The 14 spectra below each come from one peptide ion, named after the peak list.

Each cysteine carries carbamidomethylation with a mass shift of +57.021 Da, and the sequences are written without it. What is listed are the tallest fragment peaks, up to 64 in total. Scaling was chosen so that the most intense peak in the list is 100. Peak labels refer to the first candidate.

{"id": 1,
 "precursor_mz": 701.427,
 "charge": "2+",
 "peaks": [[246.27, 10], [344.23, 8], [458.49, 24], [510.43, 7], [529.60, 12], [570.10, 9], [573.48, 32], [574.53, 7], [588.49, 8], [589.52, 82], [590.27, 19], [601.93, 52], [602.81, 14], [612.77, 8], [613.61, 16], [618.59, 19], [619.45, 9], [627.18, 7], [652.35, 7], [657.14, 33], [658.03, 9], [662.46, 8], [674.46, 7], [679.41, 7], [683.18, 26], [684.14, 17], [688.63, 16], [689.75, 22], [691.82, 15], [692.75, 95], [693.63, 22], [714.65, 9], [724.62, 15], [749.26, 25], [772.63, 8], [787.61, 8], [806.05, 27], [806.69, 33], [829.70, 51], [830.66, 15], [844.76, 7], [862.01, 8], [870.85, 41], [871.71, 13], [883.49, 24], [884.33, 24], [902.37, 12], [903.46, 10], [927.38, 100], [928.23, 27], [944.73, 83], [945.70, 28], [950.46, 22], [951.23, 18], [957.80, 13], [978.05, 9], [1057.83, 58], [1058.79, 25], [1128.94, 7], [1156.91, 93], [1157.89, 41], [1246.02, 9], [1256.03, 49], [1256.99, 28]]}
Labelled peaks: y2 246.27 | y4 458.49 | y5 573.48 | y6 688.63 | y11 1246.02 | b6 714.65 | b7 829.70 | b8 944.73 | b9 1057.83 | b9^2 529.60 | b10 1156.91 | b11 1256.03 | a10 1128.94 | parent-H2O^2 692.75 | y5 13C 574.53 | b7 13C 830.66 | b8 13C 945.70 | b9 13C 1058.79 | b10 13C 1157.89 | b11 13C 1256.99
Sequence: RFALLLDDLVVK [99%]
Formula: C66H112N16O17
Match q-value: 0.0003

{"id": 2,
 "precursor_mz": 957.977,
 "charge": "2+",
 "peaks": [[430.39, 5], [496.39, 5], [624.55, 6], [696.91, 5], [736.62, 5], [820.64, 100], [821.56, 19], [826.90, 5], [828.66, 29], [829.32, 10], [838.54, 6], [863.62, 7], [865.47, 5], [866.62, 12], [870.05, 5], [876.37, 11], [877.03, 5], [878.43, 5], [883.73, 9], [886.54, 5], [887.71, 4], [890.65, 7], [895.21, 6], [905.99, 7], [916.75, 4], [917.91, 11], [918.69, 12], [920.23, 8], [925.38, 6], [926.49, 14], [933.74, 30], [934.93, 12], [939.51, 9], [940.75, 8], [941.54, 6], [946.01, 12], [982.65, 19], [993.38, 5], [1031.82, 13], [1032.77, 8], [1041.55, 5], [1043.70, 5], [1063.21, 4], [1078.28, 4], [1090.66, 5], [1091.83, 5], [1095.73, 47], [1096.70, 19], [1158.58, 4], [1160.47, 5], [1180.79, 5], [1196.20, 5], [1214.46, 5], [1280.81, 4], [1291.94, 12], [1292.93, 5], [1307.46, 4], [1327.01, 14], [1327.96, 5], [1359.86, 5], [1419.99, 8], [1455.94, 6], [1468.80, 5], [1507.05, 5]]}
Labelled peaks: y4 496.39 | y6 624.55 | y8 820.64 | y9 933.74 | y12 1327.01 | y13 1455.94 | b6 736.62 | b7 883.73 | b8 982.65 | b9 1095.73 | b11 1291.94 | b13 1419.99 | b14 1507.05 | y9-NH3 916.75 | b7-H2O 865.47 | y8 13C 821.56 | y9 13C 934.93 | b9 13C 1096.70 | b11 13C 1292.93 | y12 13C 1327.96
Sequence: LAM(ox)QEFM(ox)VLPVGASSFR [99%]
Formula: C85H135N21O25S2
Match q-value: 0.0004

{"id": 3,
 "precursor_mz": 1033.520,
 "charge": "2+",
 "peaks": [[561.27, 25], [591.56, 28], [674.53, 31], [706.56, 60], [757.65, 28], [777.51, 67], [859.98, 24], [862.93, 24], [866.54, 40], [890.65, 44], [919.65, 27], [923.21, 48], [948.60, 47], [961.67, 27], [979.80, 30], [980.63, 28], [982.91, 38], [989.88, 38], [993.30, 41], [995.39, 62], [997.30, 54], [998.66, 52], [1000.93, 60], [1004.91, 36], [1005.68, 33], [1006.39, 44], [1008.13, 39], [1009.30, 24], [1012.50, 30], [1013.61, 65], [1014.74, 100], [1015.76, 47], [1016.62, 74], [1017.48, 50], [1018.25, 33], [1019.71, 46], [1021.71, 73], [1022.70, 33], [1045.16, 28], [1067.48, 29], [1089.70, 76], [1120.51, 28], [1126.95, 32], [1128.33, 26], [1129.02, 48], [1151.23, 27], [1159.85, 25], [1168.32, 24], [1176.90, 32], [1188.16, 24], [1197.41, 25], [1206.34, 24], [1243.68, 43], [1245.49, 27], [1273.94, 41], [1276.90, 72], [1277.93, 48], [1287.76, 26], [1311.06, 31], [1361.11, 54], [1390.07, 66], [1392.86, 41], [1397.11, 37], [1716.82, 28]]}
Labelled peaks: y5 591.56 | y6 706.56 | y7 777.51 | y8 890.65 | y9 1019.71 | y12 1276.90 | y13 1390.07 | y16 1716.82 | b10 1176.90 | y12 13C 1277.93
Sequence: WYLDVIDAAELADYGPVR [90%]
Formula: C96H140N22O29
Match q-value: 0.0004

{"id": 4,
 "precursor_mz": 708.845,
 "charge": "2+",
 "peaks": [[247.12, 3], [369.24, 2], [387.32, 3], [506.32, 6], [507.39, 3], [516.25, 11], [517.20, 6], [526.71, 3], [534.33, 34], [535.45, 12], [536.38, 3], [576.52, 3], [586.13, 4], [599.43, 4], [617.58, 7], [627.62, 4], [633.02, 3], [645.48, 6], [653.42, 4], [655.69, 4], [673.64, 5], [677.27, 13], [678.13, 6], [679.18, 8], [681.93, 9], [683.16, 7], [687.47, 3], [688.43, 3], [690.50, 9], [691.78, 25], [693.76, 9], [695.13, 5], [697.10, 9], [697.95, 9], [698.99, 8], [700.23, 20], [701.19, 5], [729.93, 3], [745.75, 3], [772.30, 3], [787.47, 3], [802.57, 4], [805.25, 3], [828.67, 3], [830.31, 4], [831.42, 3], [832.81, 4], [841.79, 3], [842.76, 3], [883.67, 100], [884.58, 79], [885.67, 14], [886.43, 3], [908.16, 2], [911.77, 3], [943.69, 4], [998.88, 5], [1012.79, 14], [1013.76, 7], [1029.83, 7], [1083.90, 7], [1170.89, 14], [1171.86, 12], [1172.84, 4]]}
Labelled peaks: y8 883.67 | y9 1012.79 | y10 1083.90 | y11 1170.89 | y11^2 586.13 | b5 534.33 | b4-H2O 387.32 | b5-H2O 516.25 | parent-H2O^2 700.23 | b5 13C 535.45 | y9 13C 1013.76
Sequence: VM(ox)SAEPPDVTQAR [90%]
Formula: C58H97N17O22S
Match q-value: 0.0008

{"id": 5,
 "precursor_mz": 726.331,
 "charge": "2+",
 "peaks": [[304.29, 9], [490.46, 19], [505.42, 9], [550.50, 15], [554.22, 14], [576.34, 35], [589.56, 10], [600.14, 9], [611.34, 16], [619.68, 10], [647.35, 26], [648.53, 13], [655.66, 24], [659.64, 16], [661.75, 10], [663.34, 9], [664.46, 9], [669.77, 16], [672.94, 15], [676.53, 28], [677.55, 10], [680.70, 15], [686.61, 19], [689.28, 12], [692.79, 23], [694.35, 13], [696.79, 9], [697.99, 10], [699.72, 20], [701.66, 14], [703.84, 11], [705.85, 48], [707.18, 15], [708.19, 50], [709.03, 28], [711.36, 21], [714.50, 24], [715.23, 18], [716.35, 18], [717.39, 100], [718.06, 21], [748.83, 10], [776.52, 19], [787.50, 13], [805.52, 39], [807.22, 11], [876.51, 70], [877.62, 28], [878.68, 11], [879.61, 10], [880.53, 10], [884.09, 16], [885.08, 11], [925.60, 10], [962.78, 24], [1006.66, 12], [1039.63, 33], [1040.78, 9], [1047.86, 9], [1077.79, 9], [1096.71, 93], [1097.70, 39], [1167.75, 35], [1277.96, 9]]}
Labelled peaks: y2 304.29 | y4 490.46 | y5 676.53 | y6 805.52 | y7 876.51 | y8 1039.63 | y9 1096.71 | y10 1167.75 | y12^2 655.66 | b7 576.34 | b8 647.35 | b9 776.52 | b10 962.78 | b11 1077.79 | y6-H2O 787.50 | parent-H2O^2 717.39 | b8 13C 648.53 | y5 13C 677.55 | y7 13C 877.62 | y8 13C 1040.78 | y9 13C 1097.70
Sequence: AAAAAGYAEWDAER [99%]
Formula: C63H90N18O22
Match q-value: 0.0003

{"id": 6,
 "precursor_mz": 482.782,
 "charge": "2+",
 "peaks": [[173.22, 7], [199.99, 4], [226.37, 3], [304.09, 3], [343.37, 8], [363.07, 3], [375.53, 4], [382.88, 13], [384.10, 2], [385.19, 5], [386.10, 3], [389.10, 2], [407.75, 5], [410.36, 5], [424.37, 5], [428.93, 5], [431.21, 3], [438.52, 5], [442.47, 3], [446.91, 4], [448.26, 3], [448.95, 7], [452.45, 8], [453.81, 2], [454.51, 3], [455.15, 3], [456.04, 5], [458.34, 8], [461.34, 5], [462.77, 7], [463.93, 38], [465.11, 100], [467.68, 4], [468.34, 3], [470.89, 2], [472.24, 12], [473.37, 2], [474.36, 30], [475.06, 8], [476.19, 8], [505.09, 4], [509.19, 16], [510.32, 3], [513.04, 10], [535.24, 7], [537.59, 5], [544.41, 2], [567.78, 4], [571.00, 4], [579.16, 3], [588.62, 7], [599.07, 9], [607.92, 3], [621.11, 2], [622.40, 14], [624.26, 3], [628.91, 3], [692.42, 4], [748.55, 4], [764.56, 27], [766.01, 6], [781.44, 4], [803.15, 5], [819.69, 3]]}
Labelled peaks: y4 452.45 | y5 509.19 | y6 622.40 | y8 764.56 | y8^2 382.88 | b4 343.37 | a2 173.22 | y5 13C 510.32
Sequence: TVAAIGPHAK [90%]
Formula: C43H73N13O12
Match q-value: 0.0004

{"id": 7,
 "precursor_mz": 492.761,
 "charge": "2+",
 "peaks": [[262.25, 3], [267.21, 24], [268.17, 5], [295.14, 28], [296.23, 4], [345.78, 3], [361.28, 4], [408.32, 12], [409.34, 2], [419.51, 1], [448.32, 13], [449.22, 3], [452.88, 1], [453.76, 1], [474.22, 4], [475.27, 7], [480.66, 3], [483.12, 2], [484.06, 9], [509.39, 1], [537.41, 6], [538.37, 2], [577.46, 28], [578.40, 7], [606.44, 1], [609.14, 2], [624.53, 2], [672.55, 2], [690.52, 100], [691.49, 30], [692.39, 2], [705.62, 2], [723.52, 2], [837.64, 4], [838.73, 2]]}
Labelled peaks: y2 262.25 | y3 361.28 | y4 448.32 | y5 577.46 | y6 690.52 | y6^2 345.78 | y7 837.64 | b2 295.14 | b3 408.32 | b4 537.41 | b5 624.53 | b6 723.52 | b5-H2O 606.44 | a2 267.21 | parent-H2O^2 484.06 | b3 13C 409.34 | y4 13C 449.22 | b4 13C 538.37 | y5 13C 578.40 | y6 13C 691.49 | y7 13C 838.73
Sequence: FFLESVSR [99%]
Formula: C46H69N11O13
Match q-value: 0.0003

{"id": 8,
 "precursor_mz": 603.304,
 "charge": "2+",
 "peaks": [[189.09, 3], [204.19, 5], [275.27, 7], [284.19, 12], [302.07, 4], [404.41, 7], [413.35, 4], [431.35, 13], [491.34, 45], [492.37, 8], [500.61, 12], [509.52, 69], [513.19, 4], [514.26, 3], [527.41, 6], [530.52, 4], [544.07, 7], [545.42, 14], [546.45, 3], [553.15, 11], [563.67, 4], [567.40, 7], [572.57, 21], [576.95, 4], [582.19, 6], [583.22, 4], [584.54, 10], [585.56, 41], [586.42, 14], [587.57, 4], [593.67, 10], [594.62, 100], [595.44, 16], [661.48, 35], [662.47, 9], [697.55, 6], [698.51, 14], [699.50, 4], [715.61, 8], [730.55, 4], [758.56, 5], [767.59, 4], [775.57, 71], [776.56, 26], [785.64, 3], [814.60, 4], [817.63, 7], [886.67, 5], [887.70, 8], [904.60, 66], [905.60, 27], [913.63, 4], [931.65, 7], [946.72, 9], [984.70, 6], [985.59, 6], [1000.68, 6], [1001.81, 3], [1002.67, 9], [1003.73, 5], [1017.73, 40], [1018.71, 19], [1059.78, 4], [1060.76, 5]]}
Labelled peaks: y2 204.19 | y3 275.27 | y4 404.41 | y5 491.34 | y7 661.48 | y8 775.57 | y9 904.60 | y10 1017.73 | y10^2 509.52 | y11^2 553.15 | b2 189.09 | b4 431.35 | b5 545.42 | b7 715.61 | b9 931.65 | b10 1002.67 | b11 1059.78 | y8-NH3 758.56 | y9-H2O 886.67 | y10-NH3 1000.68 | y10-H2O^2 500.61 | b3-H2O 284.19 | b4-H2O 413.35 | b5-H2O 527.41 | b6-H2O 584.54 | b7-H2O 697.55 | b7-NH3 698.51 | b9-H2O 913.63 | b10-H2O 984.70 | parent-H2O^2 594.62 | y5 13C 492.37 | b5 13C 546.45 | y7 13C 662.47 | b7-NH3 13C 699.50 | y8 13C 776.56 | y9 13C 905.60 | y10-NH3 13C 1001.81 | b10 13C 1003.73 | y10 13C 1018.71
Sequence: TSLENGLSEAGK [99%]
Formula: C49H84N14O21
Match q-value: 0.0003

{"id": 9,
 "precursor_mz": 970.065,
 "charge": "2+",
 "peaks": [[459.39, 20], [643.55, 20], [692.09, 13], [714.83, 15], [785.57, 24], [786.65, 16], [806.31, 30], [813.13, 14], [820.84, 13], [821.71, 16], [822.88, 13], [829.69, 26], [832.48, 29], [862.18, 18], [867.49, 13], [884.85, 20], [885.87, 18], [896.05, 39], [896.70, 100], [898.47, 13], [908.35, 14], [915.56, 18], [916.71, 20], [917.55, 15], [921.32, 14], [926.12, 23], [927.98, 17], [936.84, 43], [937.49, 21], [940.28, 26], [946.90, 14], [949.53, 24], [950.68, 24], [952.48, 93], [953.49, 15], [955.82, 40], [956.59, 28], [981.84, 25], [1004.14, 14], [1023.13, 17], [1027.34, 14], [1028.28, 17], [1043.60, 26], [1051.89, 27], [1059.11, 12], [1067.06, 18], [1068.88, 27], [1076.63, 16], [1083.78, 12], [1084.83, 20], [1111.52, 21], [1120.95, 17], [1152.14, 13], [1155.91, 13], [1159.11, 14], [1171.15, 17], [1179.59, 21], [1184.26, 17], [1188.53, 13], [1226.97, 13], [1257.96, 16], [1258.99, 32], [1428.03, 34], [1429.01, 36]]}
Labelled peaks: y4 459.39 | y6 643.55 | y8 785.57 | y9 884.85 | y10 955.82 | y12 1083.78 | y14 1257.96 | y16 1428.03 | y18^2 820.84 | y16^2 or y7 714.83 | y16 13C 1429.01
Sequence: EGLLVGISSGAAVAAAIQIAK [99%]
Formula: C86H151N23O27
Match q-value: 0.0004

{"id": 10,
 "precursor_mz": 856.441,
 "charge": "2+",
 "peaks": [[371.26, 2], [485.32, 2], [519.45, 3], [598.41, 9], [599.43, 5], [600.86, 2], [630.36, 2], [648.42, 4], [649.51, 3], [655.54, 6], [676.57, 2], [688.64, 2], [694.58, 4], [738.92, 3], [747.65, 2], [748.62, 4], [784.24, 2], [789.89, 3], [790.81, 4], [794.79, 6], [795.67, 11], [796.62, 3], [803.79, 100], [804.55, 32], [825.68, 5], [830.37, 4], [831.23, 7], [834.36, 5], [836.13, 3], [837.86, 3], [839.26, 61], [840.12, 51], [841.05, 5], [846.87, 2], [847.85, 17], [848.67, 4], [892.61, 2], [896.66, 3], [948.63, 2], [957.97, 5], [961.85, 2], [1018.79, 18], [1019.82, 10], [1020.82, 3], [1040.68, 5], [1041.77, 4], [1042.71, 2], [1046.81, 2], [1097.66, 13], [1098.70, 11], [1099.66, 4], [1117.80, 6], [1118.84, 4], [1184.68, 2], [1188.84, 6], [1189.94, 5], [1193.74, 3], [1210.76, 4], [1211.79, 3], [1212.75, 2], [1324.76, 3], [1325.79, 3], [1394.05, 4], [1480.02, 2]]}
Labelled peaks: y4 519.45 | y5 648.42 | y9 1018.79 | y10 1117.80 | y11 1188.84 | b7 694.58 | b12 1193.74 | y5-H2O 630.36 | b7-H2O 676.57 | b11-H2O 1046.81 | parent-H2O^2 847.85 | y9 13C 1019.82 | y10 13C 1118.84 | y11 13C 1189.94
Sequence: M(ox)ATGFAVGTLVEWVSK [90%]
Formula: C78H122N18O23S
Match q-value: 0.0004

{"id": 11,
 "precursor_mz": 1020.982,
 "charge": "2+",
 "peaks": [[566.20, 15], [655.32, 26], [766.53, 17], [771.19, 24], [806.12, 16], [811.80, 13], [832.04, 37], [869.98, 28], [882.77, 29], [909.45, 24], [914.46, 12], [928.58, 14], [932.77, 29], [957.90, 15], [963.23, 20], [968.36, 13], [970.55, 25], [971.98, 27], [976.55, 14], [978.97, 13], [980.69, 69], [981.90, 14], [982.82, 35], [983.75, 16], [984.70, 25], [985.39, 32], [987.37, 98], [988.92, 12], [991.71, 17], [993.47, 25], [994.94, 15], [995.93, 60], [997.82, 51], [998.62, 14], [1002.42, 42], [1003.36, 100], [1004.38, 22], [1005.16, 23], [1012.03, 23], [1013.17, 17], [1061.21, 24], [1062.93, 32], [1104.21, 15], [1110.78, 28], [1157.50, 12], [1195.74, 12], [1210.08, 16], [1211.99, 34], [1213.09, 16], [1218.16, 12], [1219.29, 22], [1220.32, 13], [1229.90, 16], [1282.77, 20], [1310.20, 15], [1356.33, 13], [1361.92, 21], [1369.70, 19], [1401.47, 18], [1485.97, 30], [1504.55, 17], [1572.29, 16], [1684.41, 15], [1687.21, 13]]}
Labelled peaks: y6 766.53 | y8 982.82 | y9 1110.78 | y10 1211.99 | y11 1282.77 | y12 1369.70 | b14-H2O 1485.97 | parent-H2O^2 1012.03 | y8 13C 983.75 | y10 13C 1213.09
Sequence: QPGLEM(ox)SATQSELDLSYR [90%]
Formula: C85H137N23O33S
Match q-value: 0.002

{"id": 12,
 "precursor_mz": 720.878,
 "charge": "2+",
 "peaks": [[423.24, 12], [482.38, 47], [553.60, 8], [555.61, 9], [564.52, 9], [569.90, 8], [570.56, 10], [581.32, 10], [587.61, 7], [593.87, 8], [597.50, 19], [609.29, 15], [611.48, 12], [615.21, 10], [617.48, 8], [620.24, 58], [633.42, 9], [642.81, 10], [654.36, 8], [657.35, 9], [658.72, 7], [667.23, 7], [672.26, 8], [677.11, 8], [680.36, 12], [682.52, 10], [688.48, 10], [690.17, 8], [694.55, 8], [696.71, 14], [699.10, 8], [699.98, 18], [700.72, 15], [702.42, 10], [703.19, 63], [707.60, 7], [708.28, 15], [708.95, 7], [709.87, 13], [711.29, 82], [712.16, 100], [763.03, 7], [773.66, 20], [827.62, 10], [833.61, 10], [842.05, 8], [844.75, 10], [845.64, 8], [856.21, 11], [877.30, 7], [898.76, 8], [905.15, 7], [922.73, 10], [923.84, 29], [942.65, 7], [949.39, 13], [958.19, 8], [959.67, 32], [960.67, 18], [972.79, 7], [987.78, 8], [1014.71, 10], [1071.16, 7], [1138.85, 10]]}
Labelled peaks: y4 482.38 | y5 597.50 | y6 696.71 | y8 923.84 | y11^2 620.24 | b8 844.75 | b9 959.67 | b8-NH3 827.62 | b9-NH3 942.65 | parent-H2O^2 712.16 | b9 13C 960.67
Sequence: DSPAFNLVDPPLR [90%]
Formula: C65H101N17O20
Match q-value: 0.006

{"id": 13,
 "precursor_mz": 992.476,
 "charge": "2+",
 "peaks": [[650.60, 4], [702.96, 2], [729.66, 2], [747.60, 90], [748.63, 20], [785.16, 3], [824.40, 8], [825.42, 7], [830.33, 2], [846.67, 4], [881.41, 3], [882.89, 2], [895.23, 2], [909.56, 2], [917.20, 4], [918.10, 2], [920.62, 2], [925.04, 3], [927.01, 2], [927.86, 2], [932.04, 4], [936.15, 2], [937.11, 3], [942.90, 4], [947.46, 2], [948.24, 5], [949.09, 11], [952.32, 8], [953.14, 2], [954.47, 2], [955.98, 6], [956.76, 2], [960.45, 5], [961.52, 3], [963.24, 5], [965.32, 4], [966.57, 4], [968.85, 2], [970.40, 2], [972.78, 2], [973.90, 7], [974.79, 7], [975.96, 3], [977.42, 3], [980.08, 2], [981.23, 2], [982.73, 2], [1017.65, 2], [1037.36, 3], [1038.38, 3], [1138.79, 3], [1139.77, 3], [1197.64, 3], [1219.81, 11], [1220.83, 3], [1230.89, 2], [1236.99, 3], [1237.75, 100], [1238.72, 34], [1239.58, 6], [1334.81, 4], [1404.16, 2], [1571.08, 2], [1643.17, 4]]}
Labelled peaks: y7 650.60 | y8 747.60 | y9 846.67 | b11 1237.75 | b12 1334.81 | y8-H2O 729.66 | b11-H2O 1219.81 | y8 13C 748.63 | b11-H2O 13C 1220.83 | b11 13C 1238.72
Sequence: ENFSTGHDSYVPPPGGPLI [90%]
Formula: C90H130N22O29
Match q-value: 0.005

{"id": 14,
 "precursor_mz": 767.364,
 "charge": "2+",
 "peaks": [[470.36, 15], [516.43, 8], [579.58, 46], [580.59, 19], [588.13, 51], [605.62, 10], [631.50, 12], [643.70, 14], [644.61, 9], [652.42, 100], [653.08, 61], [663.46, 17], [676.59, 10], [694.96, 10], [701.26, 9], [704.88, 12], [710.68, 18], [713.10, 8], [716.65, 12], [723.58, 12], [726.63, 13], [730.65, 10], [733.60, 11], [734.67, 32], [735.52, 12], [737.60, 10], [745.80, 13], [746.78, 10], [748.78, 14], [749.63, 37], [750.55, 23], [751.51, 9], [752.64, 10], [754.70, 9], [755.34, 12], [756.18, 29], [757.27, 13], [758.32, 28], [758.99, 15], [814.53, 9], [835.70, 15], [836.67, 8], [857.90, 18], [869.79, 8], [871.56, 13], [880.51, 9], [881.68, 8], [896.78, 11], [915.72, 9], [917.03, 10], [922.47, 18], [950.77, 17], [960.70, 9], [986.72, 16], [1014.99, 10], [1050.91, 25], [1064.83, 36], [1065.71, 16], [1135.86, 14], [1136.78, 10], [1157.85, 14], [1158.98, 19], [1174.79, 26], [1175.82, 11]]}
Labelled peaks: y4 516.43 | y5 663.46 | y6 734.67 | y7 835.70 | y8 950.77 | y9 1064.83 | y10 1135.86 | y12^2 652.42 | b5 470.36 | b9 871.56 | y6-H2O 716.65 | y6 13C 735.52 | y7 13C 836.67 | y9 13C 1065.71 | y10 13C 1136.78
Sequence: DDPAANDTAFELVR [99%]
Formula: C65H100N18O25
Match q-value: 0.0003

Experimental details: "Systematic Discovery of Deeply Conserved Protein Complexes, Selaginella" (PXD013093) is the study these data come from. Organism: Selaginella moellendorffii. Digestion was done with trypsin. Instrument of acquisition: Orbitrap Fusion Lumos. Expect fragment mass errors of up to 0.5 m/z.